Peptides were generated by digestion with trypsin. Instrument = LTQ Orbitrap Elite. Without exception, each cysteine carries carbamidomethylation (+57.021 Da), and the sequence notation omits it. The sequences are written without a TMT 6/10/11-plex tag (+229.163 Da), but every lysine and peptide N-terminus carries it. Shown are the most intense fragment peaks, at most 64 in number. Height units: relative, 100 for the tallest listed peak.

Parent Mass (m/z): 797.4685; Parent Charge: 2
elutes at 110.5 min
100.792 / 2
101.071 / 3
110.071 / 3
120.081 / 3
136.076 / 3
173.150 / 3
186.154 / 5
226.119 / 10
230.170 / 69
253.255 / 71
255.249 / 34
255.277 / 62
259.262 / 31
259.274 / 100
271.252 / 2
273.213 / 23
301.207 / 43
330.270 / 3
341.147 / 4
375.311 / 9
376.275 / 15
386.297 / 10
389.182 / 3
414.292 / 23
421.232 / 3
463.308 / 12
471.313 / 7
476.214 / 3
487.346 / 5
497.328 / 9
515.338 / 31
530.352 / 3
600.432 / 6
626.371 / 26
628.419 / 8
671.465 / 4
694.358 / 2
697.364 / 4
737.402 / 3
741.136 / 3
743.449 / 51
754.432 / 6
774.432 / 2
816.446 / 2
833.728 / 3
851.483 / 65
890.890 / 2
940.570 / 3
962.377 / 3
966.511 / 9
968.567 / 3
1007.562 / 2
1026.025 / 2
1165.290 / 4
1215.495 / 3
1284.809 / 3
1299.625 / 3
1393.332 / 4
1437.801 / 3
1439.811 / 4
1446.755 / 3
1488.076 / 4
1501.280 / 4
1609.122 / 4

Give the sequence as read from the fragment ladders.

The neutral mass calculated from the precursor m/z 797.4685 and charge 2+ is 1592.922 Da.

In the y series, reading runs from the C-terminus and begins at water plus a proton (19.018):
y1 376.275: +357.257 = K(+229.16)
y2 463.308: +87.033 = S
y3 626.371: +163.063 = Y
y4 754.432: +128.061 = Q
y5 851.483: +97.051 = P
y6 966.511: +115.028 = D
What remains between the final y ion and the whole peptide (MH+)? 627.42 = a gap, not read here

Series: b; read from: N-terminus; start: a proton (1.007):
b1 301.207: +300.200 = A with the terminal +229.16
b2 414.292: +113.085 = L/I
b3 515.338: +101.046 = T
b4 628.419: +113.081 = L/I
b5 743.449: +115.030 = D
b7 968.567: +225.118 = a mass that would fit P + Q
Subtract the last b ion from the whole peptide (MH+, less water): 607.35 = a gap, not read here

Spectrum assigned to ALTIDPQYSK (calc. 1592.918 Da). The mass differences alone cannot distinguish L from I.

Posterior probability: 99%
Annotated peaks: immonium Q = 101.071, immonium Y = 136.076, internal PQ = 226.119, intact tag = 230.170, a1+ = 273.213, b1+ = 301.207, internal DPQ = 341.147, y1+ = 376.275, a2+ = 386.297, internal PQY = 389.182, b2+ = 414.292, y2+ = 463.308, internal PQYS = 476.214, a3+ = 487.346, b3-H2O+ = 497.328, b3+ = 515.338, a4+ = 600.432, y3+ = 626.371, b4+ = 628.419, y4-NH3+ = 737.402, b5+ = 743.449, y4+ = 754.432, y5+ = 851.483, a7+ = 940.570, y6+ = 966.511, b7+ = 968.567